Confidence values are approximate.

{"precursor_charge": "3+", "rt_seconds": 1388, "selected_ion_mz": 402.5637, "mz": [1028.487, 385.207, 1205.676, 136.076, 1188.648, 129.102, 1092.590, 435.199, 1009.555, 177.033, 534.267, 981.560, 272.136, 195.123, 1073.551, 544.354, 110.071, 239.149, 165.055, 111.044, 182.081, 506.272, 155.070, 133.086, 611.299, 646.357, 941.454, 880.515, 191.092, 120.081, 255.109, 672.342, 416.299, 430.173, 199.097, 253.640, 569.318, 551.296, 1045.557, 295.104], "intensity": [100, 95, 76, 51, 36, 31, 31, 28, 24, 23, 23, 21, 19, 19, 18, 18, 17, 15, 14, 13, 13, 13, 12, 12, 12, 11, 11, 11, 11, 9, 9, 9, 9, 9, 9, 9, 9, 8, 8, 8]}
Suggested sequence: DRYVQQKRL, probability 99%
Modified residues: none
Calculated monoisotopic mass: 1204.6677 Da
Precursor error: +1.3 ppm
Backbone bonds with an ion: 5 of 8
Annotation: {"y_3 +KRL": 416.30, "y_4 +Q": 544.35, "b_2 +DR": 272.14, "b_3 +Y": 435.20, "b_4 +V": 534.27, "b_2-NH3": 255.11, "a_4": 506.27, "precursor": 1205.68, "imm(Y)": 136.08}

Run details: Taxonomy: Homo sapiens. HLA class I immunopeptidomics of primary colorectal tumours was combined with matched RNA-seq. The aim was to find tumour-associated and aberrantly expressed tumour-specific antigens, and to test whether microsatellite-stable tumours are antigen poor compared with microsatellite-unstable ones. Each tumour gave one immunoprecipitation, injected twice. Sample details: material: primary tumor tissue (colon); clinical group: colorectal adenocarcinoma; extract: HLA class I peptides (W6/32 immunoprecipitation). Sample preparation did not include digestion with a protease. The instrument in this experiment was Orbitrap Ascend.